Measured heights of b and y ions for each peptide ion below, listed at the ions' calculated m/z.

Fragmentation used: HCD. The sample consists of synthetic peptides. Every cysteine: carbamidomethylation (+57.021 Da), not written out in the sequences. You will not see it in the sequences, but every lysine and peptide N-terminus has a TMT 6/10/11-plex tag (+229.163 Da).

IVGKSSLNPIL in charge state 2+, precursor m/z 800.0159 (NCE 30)
245.1860 1 y(2)+
342.2387 13 y(3)+
343.2543 10 b(1)+
442.3227 5 b(2)+
456.2816 3 y(4)+
472.3207 2 b(5)++
515.8367 6 b(6)++
572.3787 12 b(7)++
628.8924 6 y(10)++
629.4002 100 b(8)++
677.9266 27 b(9)++
734.4686 58 b(10)++
856.6021 1 b(4)+
943.6341 1 b(5)+
1030.6661 2 b(6)+
1100.6876 1 y(8)+
1143.7501 4 b(7)+
1157.7091 2 y(9)+
1256.7776 5 y(10)+
1257.7931 14 b(8)+

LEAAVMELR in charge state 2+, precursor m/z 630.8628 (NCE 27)
175.1190 22 y(1)+
288.2030 100 y(2)+
343.2543 15 b(1)+
472.2969 11 b(2)+
543.3340 4 b(3)+
548.2861 2 y(4)+
614.3711 8 b(4)+
647.3545 1 y(5)+
713.4395 14 b(5)+
718.3916 2 y(6)+
789.4287 5 y(7)+
844.4800 6 b(6)+
918.4713 6 y(8)+
973.5226 27 b(7)+
1086.6067 4 b(8)+

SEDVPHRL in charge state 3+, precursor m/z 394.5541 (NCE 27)
132.1019 1 y(1)+
213.1346 2 y(3)++
261.6610 45 y(4)++
288.2030 4 y(2)+
311.1952 5 y(5)++
317.2022 1 b(1)+
425.2619 19 y(3)+
446.2448 12 b(2)+
522.3147 67 y(4)+
561.2718 100 b(3)+
660.3402 13 b(4)+

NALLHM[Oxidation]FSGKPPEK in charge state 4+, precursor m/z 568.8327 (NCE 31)
350.2156 12 y(4)++
389.7423 62 b(5)++
415.2502 8 b(2)+
463.2600 42 b(6)++
525.3024 21 b(10)+++
528.3343 33 b(3)+
528.8445 4 y(5)++
536.7942 8 b(7)++
544.6375 25 y(10)+++
557.3552 25 y(6)++
600.8713 50 y(7)++
602.3711 12 y(3)+
641.4184 83 b(4)+
674.4055 100 y(8)++
699.4238 38 y(4)+
747.9232 46 y(9)++
778.4773 8 b(5)+
816.4526 4 y(10)++

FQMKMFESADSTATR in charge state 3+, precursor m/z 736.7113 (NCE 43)
175.1190 70 y(1)+
276.1666 9 y(2)+
347.2037 9 y(3)+
361.1774 3 y(7)++
377.2386 44 b(1)+
448.2514 8 y(4)+
497.3014 31 b(4)++
505.2972 44 b(2)+
535.2834 100 y(5)+
562.8217 20 b(5)++
636.3377 23 b(3)+
650.3104 6 y(6)+
700.8772 13 b(7)++
721.3475 5 y(7)+
744.3932 6 b(8)++
779.9117 3 b(9)++
786.8981 2 y(12)++
808.3795 14 y(8)+
837.4252 17 b(10)++
852.4183 3 y(13)++
880.9412 3 b(11)++
916.4476 2 y(14)++
937.4221 7 y(9)+
1084.4906 7 y(10)+
1215.5310 6 y(11)+

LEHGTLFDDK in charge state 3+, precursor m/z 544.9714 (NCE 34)
305.1815 26 b(3)++
333.6923 47 b(4)++
376.2757 55 y(1)+
384.2161 100 b(5)++
440.7581 24 b(6)++
472.2969 28 b(2)+
491.3027 42 y(2)+
571.8058 10 b(8)++
606.3297 77 y(3)+
609.3558 16 b(3)+
629.3193 6 b(9)++
666.3773 9 b(4)+
753.3980 64 y(4)+
767.4249 13 b(5)+
866.4821 20 y(5)+